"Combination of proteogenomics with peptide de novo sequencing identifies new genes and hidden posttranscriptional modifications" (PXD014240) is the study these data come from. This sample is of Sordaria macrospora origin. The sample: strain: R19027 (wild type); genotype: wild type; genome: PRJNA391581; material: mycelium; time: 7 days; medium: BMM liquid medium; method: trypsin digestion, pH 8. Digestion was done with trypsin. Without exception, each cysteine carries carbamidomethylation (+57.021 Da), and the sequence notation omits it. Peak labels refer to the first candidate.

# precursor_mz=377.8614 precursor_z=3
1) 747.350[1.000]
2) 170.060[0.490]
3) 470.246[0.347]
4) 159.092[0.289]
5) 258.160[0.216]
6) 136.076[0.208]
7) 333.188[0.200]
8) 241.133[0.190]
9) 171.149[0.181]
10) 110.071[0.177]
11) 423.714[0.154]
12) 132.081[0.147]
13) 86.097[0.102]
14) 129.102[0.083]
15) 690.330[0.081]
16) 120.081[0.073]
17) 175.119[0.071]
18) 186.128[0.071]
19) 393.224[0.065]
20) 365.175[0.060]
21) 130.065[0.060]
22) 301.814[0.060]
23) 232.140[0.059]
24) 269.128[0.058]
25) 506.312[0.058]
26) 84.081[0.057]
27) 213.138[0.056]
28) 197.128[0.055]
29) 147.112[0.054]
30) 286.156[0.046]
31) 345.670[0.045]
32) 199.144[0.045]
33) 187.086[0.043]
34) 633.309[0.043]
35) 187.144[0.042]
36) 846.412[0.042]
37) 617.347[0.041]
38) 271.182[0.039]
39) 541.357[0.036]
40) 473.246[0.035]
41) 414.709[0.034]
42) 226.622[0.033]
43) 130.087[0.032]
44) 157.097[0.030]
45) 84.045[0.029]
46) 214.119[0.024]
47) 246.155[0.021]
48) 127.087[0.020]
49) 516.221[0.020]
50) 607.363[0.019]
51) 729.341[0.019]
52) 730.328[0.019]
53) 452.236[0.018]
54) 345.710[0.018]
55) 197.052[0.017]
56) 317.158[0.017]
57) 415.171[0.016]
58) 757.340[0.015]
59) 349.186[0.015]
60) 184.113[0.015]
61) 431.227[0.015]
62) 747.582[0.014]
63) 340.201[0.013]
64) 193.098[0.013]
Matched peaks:
86.10: immonium L/I
175.12: y1
241.13: b5-H2O++
317.16: y6++
345.67: y7++
423.71: y8++
452.24: y9++
633.31: y6
690.33: y7
Leading candidate: LDGRGVGNGMR
Confidence: good
Theoretical neutral mass: 1130.5615 Da
Mass error: +0.8 ppm
Taxon: Sordaria macrospora
Precursor neutral mass: 1130.562 Da